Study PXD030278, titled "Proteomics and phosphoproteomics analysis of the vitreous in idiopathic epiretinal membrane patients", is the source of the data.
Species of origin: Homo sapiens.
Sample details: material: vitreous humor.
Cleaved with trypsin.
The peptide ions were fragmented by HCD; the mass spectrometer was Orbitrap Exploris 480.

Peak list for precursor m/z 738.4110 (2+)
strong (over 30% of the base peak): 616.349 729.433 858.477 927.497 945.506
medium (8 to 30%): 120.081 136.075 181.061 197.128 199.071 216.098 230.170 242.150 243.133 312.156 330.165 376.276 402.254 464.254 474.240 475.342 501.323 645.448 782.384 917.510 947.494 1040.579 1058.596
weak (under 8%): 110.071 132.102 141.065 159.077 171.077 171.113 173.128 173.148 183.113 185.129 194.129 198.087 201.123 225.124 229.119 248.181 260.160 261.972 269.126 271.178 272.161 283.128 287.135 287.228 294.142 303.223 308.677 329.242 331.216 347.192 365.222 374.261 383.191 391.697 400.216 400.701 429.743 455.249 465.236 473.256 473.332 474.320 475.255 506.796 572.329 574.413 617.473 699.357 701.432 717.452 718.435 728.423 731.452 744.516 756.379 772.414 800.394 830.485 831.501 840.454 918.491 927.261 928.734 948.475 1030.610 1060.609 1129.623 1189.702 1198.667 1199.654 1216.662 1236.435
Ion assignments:
616.349: b4
945.506: b7
927.497: b7-H2O
858.477: b6
729.433: b5
216.098: internal-SQ
242.150: y2-H2O
501.323: b3
243.133: y2-NH3
230.170: tag ion
402.254: b2
1040.579: b8-H2O
330.165: y3-NH3
1058.596: b8
917.510: a7
201.123: internal-SL
1129.623: b9
331.216: b1
260.160: y2
159.077: internal-AS
830.485: a6
173.128: internal-SL-CO
132.102: y1
473.332: a3
272.161: internal-SLA
347.192: y3
287.135: internal-ASQ
269.126: internal-ASQ-H2O
198.087: internal-SQ-H2O
141.065: internal-AS-H2O
229.119: internal-DL
400.216: y4-H2O
374.261: a2
1216.662: b10
185.129: internal-LA
171.113: internal-AV
183.113: internal-SL-H2O
303.223: a1
Candidate: (+229.16)-TAVDLESLASQL
Conf.: near certain
Mods: a TMT 6/10/11-plex tag on the N-terminus
Formula: C61[13C]4H111N14[15N]O23
Theoretical neutral mass: 1474.8082 Da
Precursor mass error: -0.5 ppm
Bond coverage: 11 of 11
Protein: Retinol-binding protein 3 (RBP3, P10745)
Position in protein: 675-686
Organism: Homo sapiens
Measured neutral mass: 1474.807 Da
Specificity: one end was not made by the enzyme
Order not fixed by the main ion series: none